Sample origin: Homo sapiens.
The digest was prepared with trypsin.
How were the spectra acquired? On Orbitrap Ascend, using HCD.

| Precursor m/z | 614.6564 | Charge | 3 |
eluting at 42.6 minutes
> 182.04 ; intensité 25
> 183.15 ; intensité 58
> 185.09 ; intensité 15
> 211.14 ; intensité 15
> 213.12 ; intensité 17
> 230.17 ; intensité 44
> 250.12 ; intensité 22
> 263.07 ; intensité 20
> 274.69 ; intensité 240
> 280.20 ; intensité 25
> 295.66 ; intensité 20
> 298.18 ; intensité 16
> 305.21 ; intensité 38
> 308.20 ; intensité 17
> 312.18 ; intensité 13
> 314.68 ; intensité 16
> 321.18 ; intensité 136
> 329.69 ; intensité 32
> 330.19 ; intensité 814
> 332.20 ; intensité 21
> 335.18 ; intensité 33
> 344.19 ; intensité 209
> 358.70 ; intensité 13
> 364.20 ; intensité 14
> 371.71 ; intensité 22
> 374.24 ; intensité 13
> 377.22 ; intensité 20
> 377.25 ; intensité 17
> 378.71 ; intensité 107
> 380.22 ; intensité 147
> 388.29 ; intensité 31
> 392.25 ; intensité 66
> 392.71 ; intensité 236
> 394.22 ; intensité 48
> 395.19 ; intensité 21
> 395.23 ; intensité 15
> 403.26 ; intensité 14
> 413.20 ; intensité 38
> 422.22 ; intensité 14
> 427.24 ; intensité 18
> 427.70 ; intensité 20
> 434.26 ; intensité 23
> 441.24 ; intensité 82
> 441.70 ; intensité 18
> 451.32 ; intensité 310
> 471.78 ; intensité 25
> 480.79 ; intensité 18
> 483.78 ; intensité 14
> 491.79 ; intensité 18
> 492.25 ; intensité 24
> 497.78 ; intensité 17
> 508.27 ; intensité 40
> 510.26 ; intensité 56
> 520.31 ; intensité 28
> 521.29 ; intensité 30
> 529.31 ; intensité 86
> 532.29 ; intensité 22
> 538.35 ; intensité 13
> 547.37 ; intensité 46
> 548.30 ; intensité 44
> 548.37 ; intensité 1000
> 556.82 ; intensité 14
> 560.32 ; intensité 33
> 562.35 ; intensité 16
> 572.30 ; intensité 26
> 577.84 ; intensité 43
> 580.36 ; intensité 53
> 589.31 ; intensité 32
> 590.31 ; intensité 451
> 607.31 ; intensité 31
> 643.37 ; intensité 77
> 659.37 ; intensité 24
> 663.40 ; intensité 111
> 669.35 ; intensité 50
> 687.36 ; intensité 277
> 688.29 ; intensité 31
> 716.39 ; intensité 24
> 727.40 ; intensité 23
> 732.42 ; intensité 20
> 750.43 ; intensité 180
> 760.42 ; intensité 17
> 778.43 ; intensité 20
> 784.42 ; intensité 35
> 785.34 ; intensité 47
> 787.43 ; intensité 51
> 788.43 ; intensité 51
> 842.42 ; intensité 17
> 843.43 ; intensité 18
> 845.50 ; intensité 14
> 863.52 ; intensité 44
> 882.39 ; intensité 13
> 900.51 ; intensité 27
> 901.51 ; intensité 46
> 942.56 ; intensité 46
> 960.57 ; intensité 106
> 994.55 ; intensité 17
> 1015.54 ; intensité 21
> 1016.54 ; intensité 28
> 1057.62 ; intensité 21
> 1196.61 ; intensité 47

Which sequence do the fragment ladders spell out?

Precursor: m/z 614.6564; charge: 3+; neutral mass: 1840.947 Da.

The y series goes from the C-terminus, and its starting value is water plus a proton (19.018):
y1 451.32: +432.30 = K(+304.21)
y2 548.37: +97.05 = P
y3 663.40: +115.03 = D
y4 750.43: +87.03 = S
y5 863.52: +113.09 = L/I
y6 960.57: +97.05 = P
y7 1057.62: +97.05 = P
Difference between MH+ and the last y ion: 784.33 = a stretch of undetermined residues

b ions read from the N-terminal end; the starting point is a proton (1.007):
b1 392.25: +391.24 = S with the terminal +304.21
b2 521.29: +129.04 = E
b3 688.29: +167.00 = S(+79.97)
b4 785.34: +97.05 = P
b5 882.39: +97.05 = P

The spectrum matches (+304.21)-SES(+79.97)PPPLSDPK(+304.21), whose calculated mass is 1840.947 Da. Telling L from I takes more than these masses.

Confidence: 0.99
Interpreted peaks: 183.15 (internal-PL-CO), 211.14 (internal-PL), 274.69 (y2^2), 298.18 (internal-PLS), 305.21 (whole tag), 308.20 (internal-PPL), 332.20 (y3^2), 392.25 (b1), 395.23 (internal-PPLS), 413.20 (internal-PLSD), 451.32 (y1), 471.78 (y6-H2O^2), 480.79 (y6^2), 510.26 (internal-PPLSD), 520.31 (y7-H2O^2), 521.29 (b2), 529.31 (y7^2), 548.37 (y2), 577.84 (y8^2), 590.31 (b3-H3PO4), 607.31 (internal-PPPLSD), 663.40 (y3), 687.36 (b4-H3PO4), 688.29 (b3), 732.42 (y4-H2O), 750.43 (y4), 784.42 (b5-H3PO4), 785.34 (b4), 845.50 (y5-H2O), 863.52 (y5), 882.39 (b5), 942.56 (y6-H2O), 960.57 (y6), 994.55 (b7-H3PO4), 1057.62 (y7), 1196.61 (b9-H3PO4)